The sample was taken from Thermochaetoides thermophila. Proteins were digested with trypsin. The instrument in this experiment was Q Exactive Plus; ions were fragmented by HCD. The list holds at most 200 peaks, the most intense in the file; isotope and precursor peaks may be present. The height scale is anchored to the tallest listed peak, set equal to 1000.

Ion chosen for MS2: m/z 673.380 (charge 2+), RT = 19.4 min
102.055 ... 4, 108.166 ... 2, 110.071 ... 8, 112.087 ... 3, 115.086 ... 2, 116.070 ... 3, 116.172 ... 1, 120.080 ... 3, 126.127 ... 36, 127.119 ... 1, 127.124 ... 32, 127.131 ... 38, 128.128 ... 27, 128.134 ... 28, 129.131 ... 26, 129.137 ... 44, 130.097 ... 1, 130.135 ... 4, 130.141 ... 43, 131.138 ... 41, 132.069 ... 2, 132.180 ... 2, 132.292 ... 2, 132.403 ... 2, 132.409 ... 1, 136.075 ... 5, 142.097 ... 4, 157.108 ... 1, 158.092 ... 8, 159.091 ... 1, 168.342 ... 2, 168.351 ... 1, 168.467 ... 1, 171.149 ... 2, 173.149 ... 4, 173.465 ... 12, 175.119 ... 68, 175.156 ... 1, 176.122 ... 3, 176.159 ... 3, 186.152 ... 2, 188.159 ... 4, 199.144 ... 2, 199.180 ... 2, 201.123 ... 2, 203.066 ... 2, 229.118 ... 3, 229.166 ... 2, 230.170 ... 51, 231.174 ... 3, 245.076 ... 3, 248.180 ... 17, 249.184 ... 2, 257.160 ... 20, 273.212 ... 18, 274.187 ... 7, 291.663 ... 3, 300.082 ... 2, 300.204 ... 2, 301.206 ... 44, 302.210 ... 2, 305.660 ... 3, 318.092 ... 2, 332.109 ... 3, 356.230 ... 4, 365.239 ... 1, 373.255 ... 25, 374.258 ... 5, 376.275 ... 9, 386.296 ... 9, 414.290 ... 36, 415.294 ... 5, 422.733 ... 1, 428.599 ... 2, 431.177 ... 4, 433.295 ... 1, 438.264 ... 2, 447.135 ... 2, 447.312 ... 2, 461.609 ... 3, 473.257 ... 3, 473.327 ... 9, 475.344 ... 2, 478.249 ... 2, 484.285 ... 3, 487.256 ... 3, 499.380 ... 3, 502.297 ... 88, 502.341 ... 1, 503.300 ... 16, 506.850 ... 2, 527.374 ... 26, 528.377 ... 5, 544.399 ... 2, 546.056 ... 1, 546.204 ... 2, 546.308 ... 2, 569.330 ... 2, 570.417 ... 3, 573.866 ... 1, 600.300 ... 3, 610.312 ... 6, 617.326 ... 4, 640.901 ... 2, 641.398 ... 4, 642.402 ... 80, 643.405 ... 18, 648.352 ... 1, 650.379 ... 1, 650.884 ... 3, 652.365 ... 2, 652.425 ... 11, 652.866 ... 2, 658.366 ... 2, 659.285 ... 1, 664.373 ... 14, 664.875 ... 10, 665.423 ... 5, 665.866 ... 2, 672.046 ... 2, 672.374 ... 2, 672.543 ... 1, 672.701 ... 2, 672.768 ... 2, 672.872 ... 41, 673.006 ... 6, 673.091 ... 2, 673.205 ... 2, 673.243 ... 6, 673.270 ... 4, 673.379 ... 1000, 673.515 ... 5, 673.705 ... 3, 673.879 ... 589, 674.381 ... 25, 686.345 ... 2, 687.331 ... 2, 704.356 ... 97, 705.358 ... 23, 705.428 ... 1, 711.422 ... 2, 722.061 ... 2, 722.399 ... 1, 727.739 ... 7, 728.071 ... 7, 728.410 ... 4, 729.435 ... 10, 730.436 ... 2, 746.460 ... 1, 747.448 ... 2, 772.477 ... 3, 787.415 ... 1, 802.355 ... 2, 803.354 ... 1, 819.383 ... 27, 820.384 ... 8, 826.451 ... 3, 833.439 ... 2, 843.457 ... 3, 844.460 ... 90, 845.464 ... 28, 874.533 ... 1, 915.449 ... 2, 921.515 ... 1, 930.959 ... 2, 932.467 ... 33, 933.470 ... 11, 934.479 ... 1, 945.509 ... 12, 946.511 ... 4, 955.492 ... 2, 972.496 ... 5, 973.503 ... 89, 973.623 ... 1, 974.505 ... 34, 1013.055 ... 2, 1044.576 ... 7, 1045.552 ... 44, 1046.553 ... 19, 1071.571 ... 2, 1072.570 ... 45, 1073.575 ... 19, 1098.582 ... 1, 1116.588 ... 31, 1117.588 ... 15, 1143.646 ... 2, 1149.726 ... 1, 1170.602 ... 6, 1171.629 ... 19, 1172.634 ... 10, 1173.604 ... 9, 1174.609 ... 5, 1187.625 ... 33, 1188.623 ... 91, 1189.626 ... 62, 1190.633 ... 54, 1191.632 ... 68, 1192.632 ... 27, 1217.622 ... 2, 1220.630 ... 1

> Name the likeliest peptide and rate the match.
[+229.1629]-ALIDSDEVVR
Confidence: secure

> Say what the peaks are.
immonium E = 102.055; immonium R-NH3 = 112.087; reporter ion = 126.127; reporter ion = 127.119; reporter ion = 127.124; reporter ion = 127.131; reporter ion = 128.128; reporter ion = 128.134; reporter ion = 129.131; reporter ion = 129.137; reporter ion = 130.135; reporter ion = 130.141; reporter ion = 131.138; y1-H2O = 157.108; y1-NH3 = 158.092; int VV-CO = 171.149; y1 = 175.119; y1 13C = 176.122; int VV = 199.144; int ID-CO = 201.123; int DS = 203.066; int ID = 229.118; intact tag = 230.170; intact tag 13C = 231.174; int DE = 245.076; y2-NH3 = 257.160; a1 = 273.212; y2 = 274.187; int DSD-H2O = 300.082; b1 = 301.206; b1 13C = 302.210; int DSD = 318.092; int SDE = 332.109; y3-NH3 = 356.230; y3 = 373.255; y3 13C = 374.258; a2 = 386.296; b2 = 414.290; b2 13C = 415.294; int IDSD = 431.177; int DSDE = 447.135; y4-H2O = 484.285; a3 = 499.380; y4 = 502.297; y4 13C = 503.300; b3 = 527.374; b3 13C = 528.377; y5-NH3 = 600.300; y5 = 617.326; b4 = 642.402; b4 13C = 643.405; parent-H2O^2 = 664.373; parent-H2O^2 13C = 664.875; parent^2 = 673.379; parent^2 13C = 673.879; parent^2 13C2 = 674.381; y6-H2O = 686.345; y6-NH3 = 687.331; y6 = 704.356; y6 13C = 705.358; b5-H2O = 711.422; b5 = 729.435; b5 13C = 730.436; y7-NH3 = 802.355; y7-NH3 13C = 803.354; y7 = 819.383; y7 13C = 820.384; b6-H2O = 826.451; b6 = 844.460; b6 13C = 845.464; y8-NH3 = 915.449; y8 = 932.467; y8 13C = 933.470; y8 13C2 = 934.479; a7 = 945.509; a7 13C = 946.511; b7-H2O = 955.492; b7 = 973.503; b7 13C = 974.505; a8 = 1044.576; y9 = 1045.552; y9 13C = 1046.553; b8 = 1072.570; b8 13C = 1073.575; a9 = 1143.646; b9 = 1171.629; b9 13C = 1172.634

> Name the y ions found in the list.
y1, y2, y3, y4, y5, y6, y7, y8 and y9.